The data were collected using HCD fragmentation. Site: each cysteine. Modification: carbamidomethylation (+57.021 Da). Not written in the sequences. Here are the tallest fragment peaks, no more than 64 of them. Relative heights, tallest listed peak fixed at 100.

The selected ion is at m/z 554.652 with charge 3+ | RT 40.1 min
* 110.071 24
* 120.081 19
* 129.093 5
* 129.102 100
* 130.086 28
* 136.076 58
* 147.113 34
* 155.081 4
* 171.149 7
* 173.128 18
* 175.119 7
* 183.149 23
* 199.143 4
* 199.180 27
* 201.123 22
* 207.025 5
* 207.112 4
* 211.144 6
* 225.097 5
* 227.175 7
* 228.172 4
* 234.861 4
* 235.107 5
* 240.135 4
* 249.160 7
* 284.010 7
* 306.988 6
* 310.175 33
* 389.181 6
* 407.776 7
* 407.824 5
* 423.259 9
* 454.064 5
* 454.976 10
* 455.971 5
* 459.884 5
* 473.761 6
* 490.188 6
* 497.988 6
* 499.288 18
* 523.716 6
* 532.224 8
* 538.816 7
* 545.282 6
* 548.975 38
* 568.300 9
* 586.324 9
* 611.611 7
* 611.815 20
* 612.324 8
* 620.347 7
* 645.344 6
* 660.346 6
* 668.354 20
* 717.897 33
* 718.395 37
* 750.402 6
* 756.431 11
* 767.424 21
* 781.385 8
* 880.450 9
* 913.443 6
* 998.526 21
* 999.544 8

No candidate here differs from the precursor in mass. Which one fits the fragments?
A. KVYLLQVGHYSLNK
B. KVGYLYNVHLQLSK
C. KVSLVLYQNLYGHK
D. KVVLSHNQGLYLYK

Choose D, KVVLSHNQGLYLYK. Tally of matched b and y ions: 4 for A, 4 for B, 5 for C and 14 for D.

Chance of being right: 99%
Ions assigned:
immonium H: 110.071
y(1)-H2O: 129.102
y(1)-NH3: 130.086
immonium Y: 136.076
y(1): 147.113
int. VV-CO: 171.149
int. LS-CO: 173.128
int. VV: 199.143
int. LS: 201.123
b(2)-NH3: 211.144
int. SH: 225.097
b(2): 228.172
y(2): 310.175
y(3): 423.259
b(9)-NH3++: 473.761
b(10)++: 538.816
parent-NH3+++: 548.975
y(9)++: 568.300
y(4): 586.324
y(10)++: 611.815
b(11)++: 620.347
y(11)++: 668.354
y(12)++: 717.897
y(12)++ iso1: 718.395
y(6): 756.431
y(13)++: 767.424
y(8): 998.526